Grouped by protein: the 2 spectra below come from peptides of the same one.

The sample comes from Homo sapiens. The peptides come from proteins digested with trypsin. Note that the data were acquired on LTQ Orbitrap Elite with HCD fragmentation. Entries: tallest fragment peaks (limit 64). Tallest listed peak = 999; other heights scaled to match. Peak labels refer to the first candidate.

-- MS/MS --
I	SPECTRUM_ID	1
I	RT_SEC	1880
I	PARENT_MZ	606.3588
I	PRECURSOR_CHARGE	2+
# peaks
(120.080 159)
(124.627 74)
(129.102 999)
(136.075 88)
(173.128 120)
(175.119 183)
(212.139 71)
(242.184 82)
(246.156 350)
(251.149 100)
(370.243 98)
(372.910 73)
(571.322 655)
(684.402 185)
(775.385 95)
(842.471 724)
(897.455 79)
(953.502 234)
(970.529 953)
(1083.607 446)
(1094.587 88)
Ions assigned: 175.119 = y1 | 246.156 = y2 | 571.322 = y5 | 684.402 = y6 | 842.471 = y8 | 970.529 = y9 | 1083.607 = y10 | 242.184 = b2 | 370.243 = b3 | 953.502 = y9-NH3
Possible peptides:
  KLQGTLPVEAR [0.99]

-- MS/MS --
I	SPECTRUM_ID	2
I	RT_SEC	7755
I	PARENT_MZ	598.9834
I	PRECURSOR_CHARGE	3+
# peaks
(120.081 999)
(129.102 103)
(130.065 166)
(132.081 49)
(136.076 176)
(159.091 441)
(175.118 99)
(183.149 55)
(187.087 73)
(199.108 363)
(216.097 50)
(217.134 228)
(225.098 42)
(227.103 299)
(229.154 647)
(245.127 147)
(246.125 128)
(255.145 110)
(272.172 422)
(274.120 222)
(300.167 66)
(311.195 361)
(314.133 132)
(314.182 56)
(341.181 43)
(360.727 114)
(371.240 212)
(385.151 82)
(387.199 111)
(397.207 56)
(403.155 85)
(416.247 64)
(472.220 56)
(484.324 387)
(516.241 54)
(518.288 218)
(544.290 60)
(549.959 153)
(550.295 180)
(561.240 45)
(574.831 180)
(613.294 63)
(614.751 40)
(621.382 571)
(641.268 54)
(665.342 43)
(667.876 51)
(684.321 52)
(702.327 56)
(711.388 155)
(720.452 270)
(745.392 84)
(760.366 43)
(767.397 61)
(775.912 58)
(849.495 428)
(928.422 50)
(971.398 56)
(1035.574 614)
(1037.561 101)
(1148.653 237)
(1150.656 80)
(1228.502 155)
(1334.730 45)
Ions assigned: 175.118 = y1 | 272.172 = y2 | 371.240 = y3 | 484.324 = y4 | 621.382 = y5 | 311.195 = y5(2+) | 720.452 = y6 | 360.727 = y6(2+) | 849.495 = y7 | 1035.574 = y8 | 518.288 = y8(2+) | 1148.653 = y9 | 574.831 = y9(2+) | 1334.730 = y10 | 667.876 = y10(2+) | 711.388 = y11(2+) | 775.912 = y12(2+) | 549.959 = y13(3+) | 245.127 = b2 | 760.366 = b6 | 255.145 = y2-NH3 | 416.247 = y7-H2O(2+) | 767.397 = y12-NH3(2+) | 217.134 = a2 | 199.108 = int(PE-CO) | 227.103 = int(PE) | 246.125 = int(SW-CO) | 274.120 = int(SW) | 314.133 = int(PES) | 613.294 = int(PESWL) | 120.081 = immonium F | 159.091 = immonium W | 550.295 = y13(3+) 13C
Possible peptides:
  FPESWLWEVHLVPR [0.99]

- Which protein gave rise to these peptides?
  Complement C5 (C5, P01031).